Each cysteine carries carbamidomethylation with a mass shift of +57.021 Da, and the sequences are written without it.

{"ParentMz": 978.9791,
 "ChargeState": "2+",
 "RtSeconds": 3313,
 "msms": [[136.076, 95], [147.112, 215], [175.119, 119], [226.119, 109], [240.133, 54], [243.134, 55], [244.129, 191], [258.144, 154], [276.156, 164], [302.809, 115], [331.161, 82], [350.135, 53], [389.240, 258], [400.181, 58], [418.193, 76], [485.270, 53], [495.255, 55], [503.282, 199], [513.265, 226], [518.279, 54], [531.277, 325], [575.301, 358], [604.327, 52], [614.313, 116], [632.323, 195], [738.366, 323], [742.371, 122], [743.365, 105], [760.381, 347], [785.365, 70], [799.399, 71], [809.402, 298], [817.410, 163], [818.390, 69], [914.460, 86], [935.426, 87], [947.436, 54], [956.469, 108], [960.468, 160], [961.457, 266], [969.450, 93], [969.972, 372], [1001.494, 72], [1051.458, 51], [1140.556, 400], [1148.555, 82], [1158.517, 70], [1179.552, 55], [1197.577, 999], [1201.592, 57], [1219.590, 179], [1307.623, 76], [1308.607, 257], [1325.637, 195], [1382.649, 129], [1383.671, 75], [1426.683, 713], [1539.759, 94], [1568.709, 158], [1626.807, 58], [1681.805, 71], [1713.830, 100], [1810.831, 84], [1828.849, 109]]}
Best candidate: KDSSITQGPSFAYGELEK (0.99)
Elemental formula: C86H133N21O31; Theoretical neutral mass: 1955.9476 Da; Share of listed intensity explained: 87%; Protein's organism: Mus musculus
Explained peaks: Y immonium = 136.08 | y1 = 147.11 | b2-18 = 226.12 | int. EL = 243.13 | b2 = 244.13 | y2-18 = 258.14 | y2 = 276.16 | b3 = 331.16 | int. YGE = 350.14 | y3 = 389.24 | b4-18 = 400.18 | b4 = 418.19 | a5 = 503.28 | b5-18 = 513.27 | y4 = 518.28 | b5 = 531.28 | y5 = 575.30 | a6 = 604.33 | b6-18 = 614.31 | b6 = 632.32 | y6 = 738.37 | b7-18 = 742.37 | b7-17 = 743.37 | b7 = 760.38 | b8-18 = 799.40 | y7 = 809.40 | b8 = 817.41 | b9 = 914.46 | y8 = 956.47 | prec-18(2+) = 969.97 | b10 = 1001.49 | y10 = 1140.56 | b11 = 1148.56 | y11-18 = 1179.55 | y11 = 1197.58 | b12-18 = 1201.59 | b12 = 1219.59 | y12-18 = 1307.62 | y12-17 = 1308.61 | y12 = 1325.64 | b13 = 1382.65 | y13 = 1426.68 | y14 = 1539.76 | b15 = 1568.71 | y15 = 1626.81 | b16 = 1681.81 | y16 = 1713.83 | b17 = 1810.83 | y17 = 1828.85

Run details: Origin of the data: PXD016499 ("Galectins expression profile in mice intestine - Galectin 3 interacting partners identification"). The material is from Mus musculus. The sample: strain: C57BL/6; material: jejunum enterocytes. Digestion protease: trypsin. Fragmented by HCD.